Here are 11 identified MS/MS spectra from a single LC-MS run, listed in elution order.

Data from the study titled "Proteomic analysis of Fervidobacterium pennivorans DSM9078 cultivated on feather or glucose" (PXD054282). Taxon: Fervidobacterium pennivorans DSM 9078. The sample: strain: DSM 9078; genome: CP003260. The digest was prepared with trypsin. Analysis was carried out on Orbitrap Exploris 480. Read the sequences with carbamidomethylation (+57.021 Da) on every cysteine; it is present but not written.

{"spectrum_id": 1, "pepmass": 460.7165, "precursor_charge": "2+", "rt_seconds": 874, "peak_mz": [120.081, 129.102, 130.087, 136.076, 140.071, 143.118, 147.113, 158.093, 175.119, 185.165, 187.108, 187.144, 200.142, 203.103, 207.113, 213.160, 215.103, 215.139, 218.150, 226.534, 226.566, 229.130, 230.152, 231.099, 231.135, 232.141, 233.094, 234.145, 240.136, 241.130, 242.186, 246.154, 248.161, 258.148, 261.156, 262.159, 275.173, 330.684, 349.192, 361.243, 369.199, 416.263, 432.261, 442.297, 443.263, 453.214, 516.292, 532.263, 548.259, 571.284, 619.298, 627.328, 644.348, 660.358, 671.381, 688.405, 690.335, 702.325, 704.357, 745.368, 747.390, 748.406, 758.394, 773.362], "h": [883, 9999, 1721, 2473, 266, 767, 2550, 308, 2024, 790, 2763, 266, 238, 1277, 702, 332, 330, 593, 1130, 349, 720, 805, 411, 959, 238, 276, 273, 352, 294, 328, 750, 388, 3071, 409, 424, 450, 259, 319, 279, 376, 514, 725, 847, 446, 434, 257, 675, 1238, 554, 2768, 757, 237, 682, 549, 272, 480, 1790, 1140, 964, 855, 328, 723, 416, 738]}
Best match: TEAANGMAR (very likely)
Stretches of unproven order: T1-E2, N5-M7
Peak identities: 158.093 y1-17 | 175.119 y1 | 203.103 a2 | 229.130 y2-17 | 231.099 b2 | 246.154 y2 | 548.259 y5 | 619.298 y6 | 690.335 y7
Apparently also in the isolation window: IRDADMAK (2+), giving 147.113 y1 | 218.150 y2 | 349.192 y3 | 571.284 b5 | 702.325 b6 | 773.362 b7

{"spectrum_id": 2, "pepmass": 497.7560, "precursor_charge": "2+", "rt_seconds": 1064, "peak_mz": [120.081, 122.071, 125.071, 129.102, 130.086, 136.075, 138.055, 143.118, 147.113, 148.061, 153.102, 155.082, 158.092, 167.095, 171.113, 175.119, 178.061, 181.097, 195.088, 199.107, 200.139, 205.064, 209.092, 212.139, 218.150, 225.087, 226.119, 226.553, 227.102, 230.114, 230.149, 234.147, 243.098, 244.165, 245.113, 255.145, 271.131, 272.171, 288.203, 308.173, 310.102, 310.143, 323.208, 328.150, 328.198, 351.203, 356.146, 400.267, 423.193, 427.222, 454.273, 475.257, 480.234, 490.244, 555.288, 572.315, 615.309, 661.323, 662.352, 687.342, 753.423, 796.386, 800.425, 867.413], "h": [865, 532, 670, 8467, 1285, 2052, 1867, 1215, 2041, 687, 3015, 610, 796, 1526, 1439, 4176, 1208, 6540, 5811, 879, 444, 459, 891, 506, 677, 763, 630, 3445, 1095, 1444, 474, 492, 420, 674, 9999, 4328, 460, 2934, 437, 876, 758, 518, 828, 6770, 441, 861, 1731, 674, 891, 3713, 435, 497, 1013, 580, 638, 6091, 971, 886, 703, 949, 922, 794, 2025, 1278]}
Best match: GHLDPVSNR (near certain)
Stretches of unproven order: G1-H2, V6-N8
Peak identities: 158.092 y1-17 | 167.095 a2 | 175.119 y1 | 195.088 b2 | 308.173 b3 | 423.193 b4 | 475.257 y4 | 555.288 y5-17 | 572.315 y5 | 687.342 y6 | 800.425 y7

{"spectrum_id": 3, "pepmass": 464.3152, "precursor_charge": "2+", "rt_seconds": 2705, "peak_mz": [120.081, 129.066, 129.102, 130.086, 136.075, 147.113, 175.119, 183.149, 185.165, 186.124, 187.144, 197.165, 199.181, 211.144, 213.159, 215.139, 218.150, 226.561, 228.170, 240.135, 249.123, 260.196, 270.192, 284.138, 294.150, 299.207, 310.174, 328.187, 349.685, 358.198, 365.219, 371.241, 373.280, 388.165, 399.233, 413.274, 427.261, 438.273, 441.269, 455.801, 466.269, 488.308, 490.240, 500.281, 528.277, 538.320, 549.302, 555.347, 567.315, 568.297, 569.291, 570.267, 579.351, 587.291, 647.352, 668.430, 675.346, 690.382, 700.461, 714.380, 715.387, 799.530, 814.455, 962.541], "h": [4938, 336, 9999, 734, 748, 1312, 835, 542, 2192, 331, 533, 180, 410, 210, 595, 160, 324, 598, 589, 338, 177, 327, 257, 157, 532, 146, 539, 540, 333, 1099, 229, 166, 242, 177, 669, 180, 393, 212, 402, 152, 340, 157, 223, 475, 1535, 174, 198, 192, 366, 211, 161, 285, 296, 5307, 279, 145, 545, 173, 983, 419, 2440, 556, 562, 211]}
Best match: KVIVDILK (very likely)
Stretches of unproven order: I3-V4
Peak identities: 129.102 y1-18 | 130.086 y1-17 | 147.113 y1 | 211.144 b2-17 | 228.170 b2 | 260.196 y2 | 373.280 y3 | 455.801 parent-17^2 | 488.308 y4 | 538.320 b5-17 | 555.347 b5 | 668.430 b6 | 700.461 y6 | 799.530 y7
Apparently also in the isolation window: RIEEFFEKYK (3+), giving 270.192 b2 | 310.174 y2 | 399.233 b3 | 438.273 y3 | 528.277 b4 | 567.315 y4 | 675.346 b5 | 714.380 y5

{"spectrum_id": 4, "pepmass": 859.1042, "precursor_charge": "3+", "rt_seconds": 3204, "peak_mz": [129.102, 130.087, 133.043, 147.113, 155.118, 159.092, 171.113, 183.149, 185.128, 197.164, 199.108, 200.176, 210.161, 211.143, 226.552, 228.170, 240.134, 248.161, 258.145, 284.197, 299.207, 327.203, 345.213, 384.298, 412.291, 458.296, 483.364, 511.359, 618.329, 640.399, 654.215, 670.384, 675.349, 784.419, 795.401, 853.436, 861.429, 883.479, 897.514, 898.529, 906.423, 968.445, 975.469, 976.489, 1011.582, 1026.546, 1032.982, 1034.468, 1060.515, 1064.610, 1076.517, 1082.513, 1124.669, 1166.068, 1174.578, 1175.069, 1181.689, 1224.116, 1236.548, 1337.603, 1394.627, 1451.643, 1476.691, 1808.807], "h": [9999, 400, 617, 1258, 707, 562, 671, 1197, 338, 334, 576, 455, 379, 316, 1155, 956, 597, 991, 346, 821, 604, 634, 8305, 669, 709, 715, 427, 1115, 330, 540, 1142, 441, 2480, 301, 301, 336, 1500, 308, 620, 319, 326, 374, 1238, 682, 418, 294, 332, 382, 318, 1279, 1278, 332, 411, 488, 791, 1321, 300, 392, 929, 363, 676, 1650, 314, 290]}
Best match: KVALVEKENLGGTCTNWGCIPTK (near certain)
Stretches of unproven order: K7-N9
Peak identities: 129.102 y1-18 | 130.087 y1-17 | 133.043 imm(C(cam)) | 147.113 y1 | 159.092 imm(W) | 171.113 int VA | 185.128 int AL | 199.108 int PT | 200.176 a2 | 210.161 b2-18 | 211.143 b2-17 | 228.170 b2 | 240.134 int EK-18 | 248.161 y2 | 258.145 int EK | 284.197 int VAL | 299.207 b3 | 327.203 y3-18 | 345.213 y3 | 384.298 a4 | 412.291 b4 | 458.296 y4 | 483.364 a5 | 511.359 b5 | 618.329 y5 | 640.399 b6 | 670.384 b13^2 | 675.349 y6 | 853.436 parent-17^3 | 861.429 y7 | 968.445 y17^2 | 975.469 y8 | 1011.582 b9 | 1032.982 y18^2 | 1076.517 y9 | 1082.513 y19^2 | 1124.669 b10 | 1166.068 y21-17^2 | 1174.578 y21^2 | 1175.069 y21^2 13C | 1181.689 b11 | 1224.116 y22^2 | 1236.548 y10 | 1337.603 y11 | 1394.627 y12 | 1451.643 y13

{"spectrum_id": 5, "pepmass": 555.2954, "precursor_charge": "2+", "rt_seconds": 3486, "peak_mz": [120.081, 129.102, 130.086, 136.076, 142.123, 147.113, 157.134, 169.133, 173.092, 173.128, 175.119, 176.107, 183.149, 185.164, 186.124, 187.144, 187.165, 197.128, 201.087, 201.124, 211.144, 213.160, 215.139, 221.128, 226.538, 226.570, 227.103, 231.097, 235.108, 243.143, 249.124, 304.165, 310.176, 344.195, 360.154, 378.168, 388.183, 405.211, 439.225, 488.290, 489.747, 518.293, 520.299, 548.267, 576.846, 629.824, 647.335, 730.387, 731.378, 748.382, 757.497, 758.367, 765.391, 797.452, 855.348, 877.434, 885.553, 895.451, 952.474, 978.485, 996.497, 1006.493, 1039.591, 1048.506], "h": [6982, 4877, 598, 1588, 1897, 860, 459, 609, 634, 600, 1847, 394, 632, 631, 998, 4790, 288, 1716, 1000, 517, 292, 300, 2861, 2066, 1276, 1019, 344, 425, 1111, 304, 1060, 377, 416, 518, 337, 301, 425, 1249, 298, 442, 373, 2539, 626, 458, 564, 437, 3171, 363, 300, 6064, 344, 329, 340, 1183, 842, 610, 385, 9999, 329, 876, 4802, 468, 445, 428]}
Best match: ITFTEITER (near certain)
Stretches of unproven order: none
Peak identities: 120.081 imm(F) | 175.119 y1 | 187.144 a2 | 197.128 b2-18 | 215.139 b2 | 221.128 int TF-28 | 231.097 int TE | 249.124 int TF | 304.165 y2 | 344.195 b3-18 | 360.154 int FTE-18 | 378.168 int FTE | 388.183 y3-17 | 405.211 y3 | 439.225 y7-18^2 | 489.747 y8-18^2 | 518.293 y4 | 647.335 y5 | 748.382 y6 | 877.434 y7-18 | 895.451 y7 | 978.485 y8-18 | 996.497 y8

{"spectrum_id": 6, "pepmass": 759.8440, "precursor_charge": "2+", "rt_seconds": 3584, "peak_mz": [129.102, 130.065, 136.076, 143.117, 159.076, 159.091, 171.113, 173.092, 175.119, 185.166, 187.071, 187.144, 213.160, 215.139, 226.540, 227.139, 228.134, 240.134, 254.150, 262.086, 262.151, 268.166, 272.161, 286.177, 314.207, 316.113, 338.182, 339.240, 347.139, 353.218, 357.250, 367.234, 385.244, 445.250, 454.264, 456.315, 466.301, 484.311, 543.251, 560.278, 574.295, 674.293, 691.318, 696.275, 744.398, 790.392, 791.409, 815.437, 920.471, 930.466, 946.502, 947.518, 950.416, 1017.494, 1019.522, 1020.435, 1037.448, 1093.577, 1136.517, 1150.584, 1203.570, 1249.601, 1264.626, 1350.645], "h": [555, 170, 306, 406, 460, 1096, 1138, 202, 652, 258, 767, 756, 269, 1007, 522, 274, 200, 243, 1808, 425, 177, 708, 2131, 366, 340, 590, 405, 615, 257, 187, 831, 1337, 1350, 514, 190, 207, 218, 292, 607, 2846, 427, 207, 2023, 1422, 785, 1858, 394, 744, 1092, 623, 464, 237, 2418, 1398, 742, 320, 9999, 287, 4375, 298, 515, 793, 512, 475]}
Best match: DAEWSDAGIEGVNR (very likely)
Stretches of unproven order: D1-A2, G8-I9, G11-N13
Peak identities: 159.076 a2 | 159.091 imm(W) | 175.119 y1 | 187.071 b2 | 316.113 b3 | 445.250 y4 | 574.295 y5 | 744.398 y7 | 815.437 y8 | 930.466 y9 | 1017.494 y10 | 1203.570 y11

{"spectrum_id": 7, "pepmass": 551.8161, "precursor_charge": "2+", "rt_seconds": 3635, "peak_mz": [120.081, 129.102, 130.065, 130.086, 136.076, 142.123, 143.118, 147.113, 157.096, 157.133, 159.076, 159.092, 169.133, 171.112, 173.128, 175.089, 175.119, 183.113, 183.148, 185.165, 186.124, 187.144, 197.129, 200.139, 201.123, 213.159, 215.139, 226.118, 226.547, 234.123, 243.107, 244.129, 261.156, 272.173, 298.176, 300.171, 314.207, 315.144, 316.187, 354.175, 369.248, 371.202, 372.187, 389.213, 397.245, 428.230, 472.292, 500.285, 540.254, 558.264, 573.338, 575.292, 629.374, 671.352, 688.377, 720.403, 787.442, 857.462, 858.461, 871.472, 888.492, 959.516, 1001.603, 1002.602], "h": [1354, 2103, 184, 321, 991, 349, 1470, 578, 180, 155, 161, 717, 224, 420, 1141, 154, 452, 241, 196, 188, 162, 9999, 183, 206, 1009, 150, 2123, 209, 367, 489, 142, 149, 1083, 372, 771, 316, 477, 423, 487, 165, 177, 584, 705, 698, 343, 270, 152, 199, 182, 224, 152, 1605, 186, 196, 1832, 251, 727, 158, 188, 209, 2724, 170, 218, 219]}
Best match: TITVLWQNK (near certain)
Stretches of unproven order: T1-I2
Peak identities: 129.102 y1-18 | 130.086 y1-17 | 147.113 y1 | 159.092 imm(W) | 173.128 int TV-28 | 183.113 int TV-18 | 185.165 int VL-28 | 187.144 a2 | 197.129 b2-18 | 201.123 int TV | 213.159 int VL | 215.139 b2 | 243.107 int QN | 244.129 y2-17 | 261.156 y2 | 272.173 int LW-28 | 298.176 b3-18 | 300.171 int LW | 314.207 int ITV | 315.144 int WQ | 316.187 b3 | 371.202 y3-18 | 372.187 y3-17 | 389.213 y3 | 397.245 b4-18 | 428.230 int LWQ | 500.285 int TVLW | 558.264 y4-17 | 575.292 y4 | 671.352 y5-17 | 688.377 y5 | 787.442 y6 | 871.472 y7-17 | 888.492 y7

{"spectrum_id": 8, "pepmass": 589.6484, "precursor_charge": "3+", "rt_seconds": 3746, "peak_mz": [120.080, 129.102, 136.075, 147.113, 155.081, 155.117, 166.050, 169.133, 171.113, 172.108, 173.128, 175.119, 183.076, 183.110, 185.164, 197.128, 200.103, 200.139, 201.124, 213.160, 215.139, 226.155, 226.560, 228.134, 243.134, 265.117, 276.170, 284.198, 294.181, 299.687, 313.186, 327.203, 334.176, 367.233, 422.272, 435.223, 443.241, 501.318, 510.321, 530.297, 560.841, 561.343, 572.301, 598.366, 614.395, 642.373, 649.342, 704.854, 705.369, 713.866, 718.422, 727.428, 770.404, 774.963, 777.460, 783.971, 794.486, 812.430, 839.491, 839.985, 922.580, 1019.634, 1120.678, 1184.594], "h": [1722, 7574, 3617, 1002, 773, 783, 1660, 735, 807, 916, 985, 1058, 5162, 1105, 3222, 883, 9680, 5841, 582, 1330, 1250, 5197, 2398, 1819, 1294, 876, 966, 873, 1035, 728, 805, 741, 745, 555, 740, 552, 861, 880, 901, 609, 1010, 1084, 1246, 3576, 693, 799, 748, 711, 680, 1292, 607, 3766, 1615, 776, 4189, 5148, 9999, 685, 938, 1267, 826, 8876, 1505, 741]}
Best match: NLIELDEKNFEKFK (very likely)
Stretches of unproven order: N1-L2, D6-K8, N9-E11
Peak identities: 120.080 imm(F) | 129.102 y1-18 | 147.113 y1 | 200.139 a2 | 228.134 b2 | 276.170 y2-18 | 294.181 y2 | 422.272 y3 | 649.342 y10^2 | 704.854 y11-18^2 | 713.866 y11^2 | 770.404 y12^2 | 812.430 y6 | 1184.594 y9
Apparently also in the isolation window: AQLGLYTPKPVPINVR (3+), giving 175.119 y1 | 200.103 b2 | 313.186 b3 | 598.366 y5 | 794.486 y7 | 922.580 y8 | 1019.634 y9 | 1120.678 y10

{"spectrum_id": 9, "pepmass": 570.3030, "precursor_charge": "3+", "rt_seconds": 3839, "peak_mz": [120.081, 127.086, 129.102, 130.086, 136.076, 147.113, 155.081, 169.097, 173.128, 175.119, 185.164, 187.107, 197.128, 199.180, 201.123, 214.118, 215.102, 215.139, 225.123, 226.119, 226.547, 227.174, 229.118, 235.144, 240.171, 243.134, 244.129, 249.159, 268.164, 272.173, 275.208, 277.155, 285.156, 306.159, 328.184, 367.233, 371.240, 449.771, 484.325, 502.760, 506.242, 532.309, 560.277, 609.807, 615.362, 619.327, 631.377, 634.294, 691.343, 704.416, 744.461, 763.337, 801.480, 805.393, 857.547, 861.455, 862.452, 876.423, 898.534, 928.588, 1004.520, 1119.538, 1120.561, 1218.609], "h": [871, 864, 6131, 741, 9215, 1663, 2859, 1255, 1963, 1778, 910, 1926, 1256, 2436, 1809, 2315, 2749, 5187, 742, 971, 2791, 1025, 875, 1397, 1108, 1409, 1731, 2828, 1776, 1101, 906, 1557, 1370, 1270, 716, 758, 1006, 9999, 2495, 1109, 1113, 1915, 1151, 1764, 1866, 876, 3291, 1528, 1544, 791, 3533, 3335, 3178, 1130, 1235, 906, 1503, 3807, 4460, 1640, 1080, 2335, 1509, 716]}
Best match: SIIKTDSEGYMLVPR (near certain)
Stretches of unproven order: S1-I2, I3-K4, T5-Y10
Peak identities: 136.076 imm(Y) | 173.128 a2 | 175.119 y1 | 201.123 b2 | 272.173 y2 | 371.240 y3 | 484.325 y4 | 615.362 y5 | 634.294 y11^2
Apparently also in the isolation window: VDLYVDKLEQAEMR (3+), giving 215.102 b2 | 306.159 y2 | 328.184 b3 | 506.242 y4 | 763.337 y6 | 876.423 y7 | 1004.520 y8 | 1218.609 y10

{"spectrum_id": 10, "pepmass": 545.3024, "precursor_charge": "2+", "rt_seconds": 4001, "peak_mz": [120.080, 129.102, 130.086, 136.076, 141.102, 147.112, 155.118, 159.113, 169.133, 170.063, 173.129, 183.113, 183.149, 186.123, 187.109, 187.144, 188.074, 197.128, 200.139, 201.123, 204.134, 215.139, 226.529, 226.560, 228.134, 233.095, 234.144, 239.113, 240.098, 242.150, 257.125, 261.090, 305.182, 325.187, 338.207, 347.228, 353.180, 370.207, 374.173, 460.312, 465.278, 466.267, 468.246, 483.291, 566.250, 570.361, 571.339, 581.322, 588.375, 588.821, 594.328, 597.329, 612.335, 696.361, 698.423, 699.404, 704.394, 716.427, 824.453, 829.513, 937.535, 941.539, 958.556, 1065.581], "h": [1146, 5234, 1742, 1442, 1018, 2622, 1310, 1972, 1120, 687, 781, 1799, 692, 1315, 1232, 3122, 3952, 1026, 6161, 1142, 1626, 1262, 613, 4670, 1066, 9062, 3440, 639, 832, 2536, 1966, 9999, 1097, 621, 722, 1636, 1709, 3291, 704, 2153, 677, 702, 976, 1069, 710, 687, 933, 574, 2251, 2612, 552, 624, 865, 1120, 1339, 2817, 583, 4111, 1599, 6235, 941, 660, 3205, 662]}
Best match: MEIQQLLSK (near certain)
Stretches of unproven order: none
Peak identities: 129.102 y1-18 | 130.086 y1-17 | 147.112 y1 | 173.129 int LS-28 | 183.113 int LS-18 | 201.123 int LS | 233.095 a2 | 234.144 y2 | 242.150 int IQ | 257.125 int QQ | 261.090 b2 | 347.228 y3 | 370.207 int IQQ | 374.173 b3 | 460.312 y4 | 483.291 int IQQL | 570.361 y5-18 | 571.339 y5-17 | 588.375 y5 | 698.423 y6-18 | 699.404 y6-17 | 716.427 y6 | 829.513 y7 | 958.556 y8

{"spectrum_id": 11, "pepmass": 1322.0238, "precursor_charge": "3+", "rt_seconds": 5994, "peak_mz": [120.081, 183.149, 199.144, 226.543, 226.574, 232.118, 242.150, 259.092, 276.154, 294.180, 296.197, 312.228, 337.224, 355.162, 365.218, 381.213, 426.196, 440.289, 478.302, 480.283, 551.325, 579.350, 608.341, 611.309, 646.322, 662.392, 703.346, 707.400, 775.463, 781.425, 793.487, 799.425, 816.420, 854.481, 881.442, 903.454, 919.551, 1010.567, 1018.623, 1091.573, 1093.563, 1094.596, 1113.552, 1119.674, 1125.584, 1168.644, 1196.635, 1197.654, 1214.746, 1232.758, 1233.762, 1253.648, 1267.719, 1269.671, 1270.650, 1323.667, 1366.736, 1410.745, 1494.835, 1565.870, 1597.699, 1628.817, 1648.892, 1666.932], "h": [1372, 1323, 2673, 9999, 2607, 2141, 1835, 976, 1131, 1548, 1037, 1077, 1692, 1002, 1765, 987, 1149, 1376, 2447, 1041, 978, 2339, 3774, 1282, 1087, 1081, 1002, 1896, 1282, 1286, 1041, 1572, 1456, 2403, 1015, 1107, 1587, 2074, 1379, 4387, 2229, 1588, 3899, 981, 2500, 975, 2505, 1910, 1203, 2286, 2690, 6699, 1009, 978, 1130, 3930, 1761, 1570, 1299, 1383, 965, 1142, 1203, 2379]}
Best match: ELGRLPVVNFAAGGIATPADAALMMMLGADGVFVGSGIFK (very likely)
Stretches of unproven order: E1-A12, G13-I15, P18-M24, G31-V32, S36-I38, F39-K40
Peak identities: 120.081 imm(F) | 242.150 int GIA | 294.180 y2 | 296.197 int PVV | 355.162 int PADA | 426.196 int PADAA | 551.325 y5 | 608.341 y6 | 707.400 y7 | 854.481 y8 | 1010.567 y10 | 1094.596 b23-17^2 | 1125.584 y11 | 1168.644 b24^2 | 1196.635 y12 | 1253.648 y13 | 1267.719 b12 | 1366.736 y14 | 1494.835 b15 | 1565.870 b16 | 1628.817 y16 | 1648.892 b17-18 | 1666.932 b17